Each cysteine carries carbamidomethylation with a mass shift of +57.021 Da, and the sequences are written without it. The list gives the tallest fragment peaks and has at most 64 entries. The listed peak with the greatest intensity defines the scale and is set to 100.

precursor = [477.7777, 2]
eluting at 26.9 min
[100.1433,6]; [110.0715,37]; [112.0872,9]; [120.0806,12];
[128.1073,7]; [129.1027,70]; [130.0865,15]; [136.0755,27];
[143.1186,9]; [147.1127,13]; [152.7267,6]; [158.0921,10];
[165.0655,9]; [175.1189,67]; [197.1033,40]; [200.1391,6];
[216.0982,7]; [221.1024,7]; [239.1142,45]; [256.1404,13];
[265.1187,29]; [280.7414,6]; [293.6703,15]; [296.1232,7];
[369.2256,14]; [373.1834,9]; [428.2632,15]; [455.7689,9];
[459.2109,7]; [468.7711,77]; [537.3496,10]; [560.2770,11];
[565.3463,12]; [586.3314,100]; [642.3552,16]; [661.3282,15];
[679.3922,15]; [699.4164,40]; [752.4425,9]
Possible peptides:
1. [Acetyl]-GRIPVNTR	highly likely, 85%
Chemical formula: C40H71N15O12; Monoisotopic mass: 953.5407 Da; Intensity explained: 55%; Bond coverage: 6 of 7; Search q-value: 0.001; Source protein: Dihydrolipoyl dehydrogenase, mitochondrial (DLD, P09622); Location: 335-342; Precursor neutral mass: 953.541 Da; Order taken from the database: P4-V5
Fragment matches:
ion	m/z
imm. R-NH3	112.09
y1-NH3	158.09
y1	175.12
int(NT)	216.10
b2-NH3	239.11
b2	256.14
y5++	293.67
b3	369.23
y3-NH3	373.18
y7++	428.26
prec-H2O++	468.77
a5	537.35
b5	565.35
y5	586.33
b6	679.39
y6	699.42

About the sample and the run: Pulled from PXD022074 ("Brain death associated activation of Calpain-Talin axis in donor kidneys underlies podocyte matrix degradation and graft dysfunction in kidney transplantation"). The sample was obtained from Homo sapiens. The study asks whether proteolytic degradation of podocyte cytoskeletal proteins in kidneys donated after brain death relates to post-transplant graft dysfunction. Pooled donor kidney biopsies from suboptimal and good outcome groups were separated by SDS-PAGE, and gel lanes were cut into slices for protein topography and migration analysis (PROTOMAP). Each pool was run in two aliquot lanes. Conditions of this sample: run type: fraction series; material: kidney cortex biopsy, pooled; fraction: gel slice 13. The protease here was trypsin. For these measurements the instrument was Q Exactive HF.